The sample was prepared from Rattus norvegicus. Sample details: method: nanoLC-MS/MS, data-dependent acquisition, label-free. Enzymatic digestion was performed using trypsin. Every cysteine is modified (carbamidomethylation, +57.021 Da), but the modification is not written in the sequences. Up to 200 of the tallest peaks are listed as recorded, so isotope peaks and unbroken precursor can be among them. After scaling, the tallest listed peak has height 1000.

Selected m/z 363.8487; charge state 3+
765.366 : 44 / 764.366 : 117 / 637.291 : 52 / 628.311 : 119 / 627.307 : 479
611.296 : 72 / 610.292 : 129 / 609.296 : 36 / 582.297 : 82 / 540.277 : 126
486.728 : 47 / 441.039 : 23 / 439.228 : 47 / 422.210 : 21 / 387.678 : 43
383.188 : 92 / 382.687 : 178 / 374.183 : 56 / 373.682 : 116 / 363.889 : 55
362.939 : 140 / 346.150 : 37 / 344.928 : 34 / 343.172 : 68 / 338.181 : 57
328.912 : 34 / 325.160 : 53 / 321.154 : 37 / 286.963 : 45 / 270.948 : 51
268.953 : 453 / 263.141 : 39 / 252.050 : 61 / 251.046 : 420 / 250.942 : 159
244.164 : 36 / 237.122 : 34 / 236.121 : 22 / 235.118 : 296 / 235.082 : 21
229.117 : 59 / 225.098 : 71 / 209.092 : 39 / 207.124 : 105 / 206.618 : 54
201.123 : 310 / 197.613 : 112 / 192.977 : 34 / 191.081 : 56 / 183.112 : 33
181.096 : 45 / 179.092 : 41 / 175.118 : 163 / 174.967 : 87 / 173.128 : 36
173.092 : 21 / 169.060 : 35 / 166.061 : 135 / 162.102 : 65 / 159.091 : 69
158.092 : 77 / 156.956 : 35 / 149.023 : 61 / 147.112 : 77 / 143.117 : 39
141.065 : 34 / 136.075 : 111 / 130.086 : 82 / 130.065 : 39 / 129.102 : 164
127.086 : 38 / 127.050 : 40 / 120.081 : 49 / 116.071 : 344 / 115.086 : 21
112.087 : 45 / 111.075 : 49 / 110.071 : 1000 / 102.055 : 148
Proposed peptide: VEPHSTTYR - very strong, 99%
Mods: none
Elemental formula: C47H72N14O16
Monoisotopic mass: 1088.5251 Da
Matched intensity: 50%
Cleavages seen: 7 of 8
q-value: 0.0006
Protein: Coagulation factor XIII B chain (F13b, B1H260)
Organism: Rattus norvegicus
Order not fixed by the main ion series: V1-E2
Fragment assignments: 102.055: immonium E; 110.071: immonium H; 111.075: immonium H iso1; 112.087: immonium R-NH3; 136.075: immonium Y; 158.092: y1-NH3; 175.118: y1; 201.123: a2; 207.124: internal PH-CO; 225.098: internal HS; 229.117: b2; 235.118: internal PH; 236.121: internal PH iso1; 321.154: y2-NH3; 338.181: y2; 373.682: y6-H2O 2+; 374.183: y6-H2O 2+ iso1; 382.687: y6 2+; 383.188: y6 2+ iso1; 439.228: y3; 486.728: y8-H2O 2+; 540.277: y4; 609.296: y5-H2O; 627.307: y5; 628.311: y5 iso1; 764.366: y6; 765.366: y6 iso1